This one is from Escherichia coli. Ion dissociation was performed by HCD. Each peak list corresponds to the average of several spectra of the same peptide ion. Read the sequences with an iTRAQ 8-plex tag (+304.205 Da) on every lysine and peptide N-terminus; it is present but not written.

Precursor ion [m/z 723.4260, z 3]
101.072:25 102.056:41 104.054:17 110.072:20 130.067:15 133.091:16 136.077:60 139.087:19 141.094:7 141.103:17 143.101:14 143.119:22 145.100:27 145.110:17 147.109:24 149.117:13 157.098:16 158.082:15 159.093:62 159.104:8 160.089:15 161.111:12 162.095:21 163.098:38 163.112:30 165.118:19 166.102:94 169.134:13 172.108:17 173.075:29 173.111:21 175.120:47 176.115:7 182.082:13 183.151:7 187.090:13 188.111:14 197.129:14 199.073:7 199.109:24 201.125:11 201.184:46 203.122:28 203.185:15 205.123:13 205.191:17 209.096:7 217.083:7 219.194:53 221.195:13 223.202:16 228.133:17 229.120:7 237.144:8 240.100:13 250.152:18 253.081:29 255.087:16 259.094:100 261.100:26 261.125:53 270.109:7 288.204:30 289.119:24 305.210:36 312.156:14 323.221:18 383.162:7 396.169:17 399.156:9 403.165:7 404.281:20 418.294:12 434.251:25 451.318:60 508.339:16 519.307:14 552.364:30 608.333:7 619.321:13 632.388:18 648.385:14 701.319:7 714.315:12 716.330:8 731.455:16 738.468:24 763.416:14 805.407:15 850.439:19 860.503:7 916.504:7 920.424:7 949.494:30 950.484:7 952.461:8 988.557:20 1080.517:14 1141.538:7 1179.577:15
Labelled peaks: 101.072 (imm(Q)); 102.056 (imm(E)); 305.210 (whole tag); 404.281 (b1); 451.318 (y1); 519.307 (b2); 552.364 (y2); 632.388 (b3); 731.455 (b4); 738.468 (y4); 860.503 (b5); 988.557 (b6)
Top hit: VDLVEQLESLSVTK - probable
Mods: only the fixed ones | Explained intensity: 15% | Backbone bonds with an ion: 9 of 13 | Residues the ladder does not order: L7-L10, S11-V12